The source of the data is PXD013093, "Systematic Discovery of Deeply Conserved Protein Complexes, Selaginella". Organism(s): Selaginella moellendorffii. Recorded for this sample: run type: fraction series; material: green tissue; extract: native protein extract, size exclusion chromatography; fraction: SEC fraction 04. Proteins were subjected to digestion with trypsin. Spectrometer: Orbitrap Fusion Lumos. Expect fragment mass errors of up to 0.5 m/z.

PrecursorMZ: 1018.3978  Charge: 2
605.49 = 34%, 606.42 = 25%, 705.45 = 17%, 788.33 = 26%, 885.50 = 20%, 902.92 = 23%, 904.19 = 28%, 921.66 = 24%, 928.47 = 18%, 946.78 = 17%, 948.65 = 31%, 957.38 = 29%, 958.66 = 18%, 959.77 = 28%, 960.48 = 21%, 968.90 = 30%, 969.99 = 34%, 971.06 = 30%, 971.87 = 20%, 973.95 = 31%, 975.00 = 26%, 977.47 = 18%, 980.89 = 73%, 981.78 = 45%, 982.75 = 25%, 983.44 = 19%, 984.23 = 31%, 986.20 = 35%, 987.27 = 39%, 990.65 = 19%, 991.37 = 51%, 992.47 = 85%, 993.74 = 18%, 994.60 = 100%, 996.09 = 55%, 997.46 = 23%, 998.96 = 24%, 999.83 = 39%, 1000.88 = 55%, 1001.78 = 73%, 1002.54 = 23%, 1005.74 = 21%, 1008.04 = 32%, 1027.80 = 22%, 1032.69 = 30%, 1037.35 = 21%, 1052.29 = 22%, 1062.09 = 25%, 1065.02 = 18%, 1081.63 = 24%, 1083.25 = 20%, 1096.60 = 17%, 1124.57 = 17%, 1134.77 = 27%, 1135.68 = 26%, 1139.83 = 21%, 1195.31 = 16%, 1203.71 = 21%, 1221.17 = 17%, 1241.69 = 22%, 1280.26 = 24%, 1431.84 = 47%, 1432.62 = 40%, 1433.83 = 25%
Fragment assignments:
y5 605.49
y10 1134.77
b9 959.77
b11 1203.71
b13 1431.84
b8-NH3 885.50
Top hit: AAEEEEDQGDEEVGEDER
How sure: 90%
Modified residues: none | Molecular formula: C78H118N22O42 | Theoretical neutral mass: 2034.7774 Da | Error: +1.8 ppm | Intensity explained: 9% | Cleavages seen: 4 of 17 | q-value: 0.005